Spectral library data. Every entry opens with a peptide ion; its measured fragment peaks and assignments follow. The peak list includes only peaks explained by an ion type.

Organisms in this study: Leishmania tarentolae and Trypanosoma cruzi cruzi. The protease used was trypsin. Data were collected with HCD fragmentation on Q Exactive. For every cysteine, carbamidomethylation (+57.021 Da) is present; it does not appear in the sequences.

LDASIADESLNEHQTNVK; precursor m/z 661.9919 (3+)
    (147.113, 24) [y1]
    (159.076, 20) [int AS]
    (187.072, 21) [int DA]
    (201.123, 61) [a2]
    (217.082, 6) [int ES]
    (229.118, 100) [b2]
    (245.077, 8) [int DE]
    (246.181, 10) [y2]
    (256.092, 13) [int DAS-H2O]
    (272.160, 11) [a3]
    (274.102, 16) [int DAS]
    (300.156, 30) [b3]
    (316.113, 6) [int ADE]
    (360.226, 10) [y3]
    (369.177, 43) [b4-H2O]
    (387.188, 23) [b4]
    (403.148, 6) [int ADES]
    (461.270, 16) [y4]
    (589.331, 16) [y5]
    (640.810, 7) [y11-H2O++]
    (707.334, 9) [y12++]
    (726.390, 22) [y6]
    (742.856, 28) [y13++]
    (799.395, 9) [y14++]
    (855.434, 11) [y7]
    (969.476, 30) [y8]
    (1082.558, 9) [y9]
    (1169.588, 18) [y10]
    (1298.635, 7) [y11]
    (1413.665, 8) [y12]
    (1484.703, 12) [y13]
Posterior probability: 99%